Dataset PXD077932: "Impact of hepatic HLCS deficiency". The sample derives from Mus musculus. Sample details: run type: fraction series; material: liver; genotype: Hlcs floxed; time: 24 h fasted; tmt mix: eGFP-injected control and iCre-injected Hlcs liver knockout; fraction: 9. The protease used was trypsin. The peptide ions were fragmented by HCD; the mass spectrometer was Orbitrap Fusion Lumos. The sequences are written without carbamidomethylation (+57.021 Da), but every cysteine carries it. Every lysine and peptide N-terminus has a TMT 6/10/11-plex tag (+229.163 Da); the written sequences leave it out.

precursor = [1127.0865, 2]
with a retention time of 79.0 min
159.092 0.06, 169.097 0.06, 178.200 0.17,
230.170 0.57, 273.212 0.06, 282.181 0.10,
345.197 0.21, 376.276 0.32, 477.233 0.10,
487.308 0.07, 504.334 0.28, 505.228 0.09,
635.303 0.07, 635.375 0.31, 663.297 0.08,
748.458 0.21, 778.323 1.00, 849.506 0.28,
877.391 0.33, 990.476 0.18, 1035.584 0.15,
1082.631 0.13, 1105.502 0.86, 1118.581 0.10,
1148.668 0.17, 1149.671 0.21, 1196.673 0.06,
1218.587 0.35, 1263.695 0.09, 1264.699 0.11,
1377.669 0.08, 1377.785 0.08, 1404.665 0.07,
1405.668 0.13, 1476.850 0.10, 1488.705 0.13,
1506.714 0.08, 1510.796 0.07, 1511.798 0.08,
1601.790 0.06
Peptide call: DCGTDVLDLWTLMQK 0.99
Mods: only the fixed ones | Formula: C93[13C]8H163N21[15N]2O30S2 | Calculated mass: 2252.1587 Da | Precursor mass error: -0.1 ppm | Intensity explained: 82% | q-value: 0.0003 | Protein match: Isoamyl acetate-hydrolyzing esterase 1 homolog (Iah1, Q9DB29) | Residues: 172-186 | Observed mass: 2252.158 Da
Fragment matches:
m/z 159.092: imm(W)
m/z 230.170: tag ion
m/z 345.197: b1
m/z 376.276: y1
m/z 477.233: a2
m/z 487.308: y2-NH3
m/z 504.334: y2
m/z 505.228: b2
m/z 635.303: a4
m/z 635.375: y3
m/z 663.297: b4
m/z 748.458: y4
m/z 778.323: b5
m/z 849.506: y5
m/z 877.391: b6
m/z 990.476: b7
m/z 1035.584: y6
m/z 1105.502: b8
m/z 1118.581: p-NH3^2
m/z 1148.668: y7
m/z 1149.671: y7 isotope
m/z 1218.587: b9
m/z 1263.695: y8
m/z 1264.699: y8 isotope
m/z 1404.665: b10